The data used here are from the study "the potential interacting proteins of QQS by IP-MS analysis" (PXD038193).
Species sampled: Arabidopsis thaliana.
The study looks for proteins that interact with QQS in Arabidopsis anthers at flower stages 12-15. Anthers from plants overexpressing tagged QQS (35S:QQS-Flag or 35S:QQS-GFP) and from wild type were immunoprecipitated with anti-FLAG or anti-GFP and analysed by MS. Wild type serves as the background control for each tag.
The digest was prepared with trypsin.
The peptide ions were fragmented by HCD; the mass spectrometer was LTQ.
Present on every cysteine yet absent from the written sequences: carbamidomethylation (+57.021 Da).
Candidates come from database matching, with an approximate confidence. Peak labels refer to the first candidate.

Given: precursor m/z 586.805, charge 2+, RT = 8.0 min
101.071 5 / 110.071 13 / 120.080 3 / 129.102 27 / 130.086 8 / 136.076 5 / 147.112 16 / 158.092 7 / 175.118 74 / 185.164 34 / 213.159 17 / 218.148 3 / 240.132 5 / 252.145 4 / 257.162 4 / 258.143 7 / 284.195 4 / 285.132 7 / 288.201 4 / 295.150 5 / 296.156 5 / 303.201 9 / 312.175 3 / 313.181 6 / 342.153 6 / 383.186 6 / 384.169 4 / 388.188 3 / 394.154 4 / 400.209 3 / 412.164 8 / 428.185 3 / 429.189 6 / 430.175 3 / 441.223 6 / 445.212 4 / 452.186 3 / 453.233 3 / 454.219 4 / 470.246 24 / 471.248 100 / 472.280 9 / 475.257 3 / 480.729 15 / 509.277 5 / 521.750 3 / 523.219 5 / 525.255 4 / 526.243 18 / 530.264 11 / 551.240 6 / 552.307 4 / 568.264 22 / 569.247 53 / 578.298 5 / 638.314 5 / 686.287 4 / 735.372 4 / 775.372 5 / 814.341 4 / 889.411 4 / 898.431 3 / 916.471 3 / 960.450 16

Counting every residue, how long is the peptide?
10 residues.

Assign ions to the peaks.
147.112  y1 +K
509.277  y4 +AYQ
638.314  y5 +E
775.372  y6 +H
388.188  y6^2
889.411  y7 +N
445.212  y7^2
960.450  y8 +A
480.729  y8^2
530.264  y9^2 +V
213.159  b2 +IV
284.195  b3 +A
735.372  b7
898.431  b8 +Y
129.102  y1-H2O
130.086  y1-NH3
257.162  y2-H2O
258.143  y2-NH3
521.750  y9-NH3^2
185.164  a2
578.298  parent-NH3^2
452.186  ANHE internal
101.071  imm(Q)
110.071  imm(H)
136.076  imm(Y)

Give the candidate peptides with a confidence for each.
IVANHEAYQK
Assignment confidence: 99%

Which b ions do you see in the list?
b2, b3, b7 and b8.

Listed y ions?
y1, y4, y5, y6, y7, y8 and y9.